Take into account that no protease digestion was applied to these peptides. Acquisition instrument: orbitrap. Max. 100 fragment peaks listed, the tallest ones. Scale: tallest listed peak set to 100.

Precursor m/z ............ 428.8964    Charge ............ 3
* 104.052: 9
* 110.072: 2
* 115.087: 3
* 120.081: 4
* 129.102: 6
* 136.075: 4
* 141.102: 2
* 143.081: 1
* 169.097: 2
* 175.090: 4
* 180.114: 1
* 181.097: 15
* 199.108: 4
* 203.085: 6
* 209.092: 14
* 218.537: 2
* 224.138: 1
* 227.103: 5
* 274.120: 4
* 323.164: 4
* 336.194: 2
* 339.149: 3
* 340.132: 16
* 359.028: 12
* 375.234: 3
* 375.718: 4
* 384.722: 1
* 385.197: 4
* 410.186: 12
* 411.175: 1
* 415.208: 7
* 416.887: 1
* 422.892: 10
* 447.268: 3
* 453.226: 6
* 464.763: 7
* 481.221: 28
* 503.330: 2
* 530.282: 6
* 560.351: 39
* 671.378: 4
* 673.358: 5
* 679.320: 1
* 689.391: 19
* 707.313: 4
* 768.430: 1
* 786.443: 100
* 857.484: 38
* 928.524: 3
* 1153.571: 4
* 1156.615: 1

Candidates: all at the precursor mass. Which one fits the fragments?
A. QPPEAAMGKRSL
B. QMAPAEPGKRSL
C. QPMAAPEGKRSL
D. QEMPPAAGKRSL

Selected: C, QPMAAPEGKRSL. Ion matches (b and y): 6 for A, 7 for B, 11 for C and 5 for D.

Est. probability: 99%
Explained peaks: 375.234 = y3 | 503.330 = y4 | 560.351 = y5 | 689.391 = y6 | 786.443 = y7 | 857.484 = y8 | 928.524 = y9 | 464.763 = y9^2 | 530.282 = y10^2 | 1156.615 = y11 | 1153.571 = b11 | 671.378 = y6-18 | 336.194 = y6-18^2 | 768.430 = y7-18 | 384.722 = y7-18^2 | 209.092 = b2-17 | 339.149 = b3-18 | 340.132 = b3-17 | 410.186 = b4-18 | 411.175 = b4-17 | 481.221 = b5-18 | 707.313 = b7-18 | 422.892 = precursor-18^3 | 115.087 = int(AA-28) | 141.102 = int(AP-28) | 143.081 = int(AA) | 169.097 = int(AP) | 175.090 = int(MA-28) | 199.108 = int(PE-28) | 203.085 = int(MA) | 227.103 = int(PE) | 274.120 = int(MAA) | 104.052 = M immonium